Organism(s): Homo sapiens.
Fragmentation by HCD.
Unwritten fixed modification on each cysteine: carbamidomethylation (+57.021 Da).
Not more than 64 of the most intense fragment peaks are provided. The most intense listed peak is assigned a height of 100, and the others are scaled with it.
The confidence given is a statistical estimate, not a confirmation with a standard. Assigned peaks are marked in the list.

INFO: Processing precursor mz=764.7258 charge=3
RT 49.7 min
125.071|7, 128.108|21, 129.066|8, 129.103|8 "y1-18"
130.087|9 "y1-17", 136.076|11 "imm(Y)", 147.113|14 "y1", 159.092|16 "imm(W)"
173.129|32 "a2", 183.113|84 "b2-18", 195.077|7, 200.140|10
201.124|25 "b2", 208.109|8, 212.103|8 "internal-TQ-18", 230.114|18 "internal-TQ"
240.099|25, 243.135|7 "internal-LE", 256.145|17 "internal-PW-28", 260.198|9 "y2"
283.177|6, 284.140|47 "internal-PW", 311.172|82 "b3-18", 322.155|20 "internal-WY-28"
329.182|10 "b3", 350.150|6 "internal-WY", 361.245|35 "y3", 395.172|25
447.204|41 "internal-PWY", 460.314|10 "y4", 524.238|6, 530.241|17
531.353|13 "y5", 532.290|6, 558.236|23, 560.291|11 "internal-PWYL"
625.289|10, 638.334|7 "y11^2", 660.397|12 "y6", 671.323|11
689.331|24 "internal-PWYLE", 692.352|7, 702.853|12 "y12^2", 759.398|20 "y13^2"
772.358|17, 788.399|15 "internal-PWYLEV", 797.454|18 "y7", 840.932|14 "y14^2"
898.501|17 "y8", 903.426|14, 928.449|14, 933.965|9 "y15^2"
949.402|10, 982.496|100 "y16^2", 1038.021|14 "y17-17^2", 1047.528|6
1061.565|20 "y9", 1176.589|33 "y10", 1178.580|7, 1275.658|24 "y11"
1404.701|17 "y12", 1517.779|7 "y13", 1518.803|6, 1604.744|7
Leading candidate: VTQPWYLEVDYTHEAVTIK
Posterior probability: 99%
PTMs: none | Theoretical neutral mass: 2291.1474 Da | Bonds covered: 17 of 18 | Source protein: Immunoglobulin superfamily member 6 (IGSF6, O95976) | Location: 32-50 | Species: Homo sapiens | Precursor neutral mass: 2291.156 Da | Order not fixed by the main ion series: V1-T2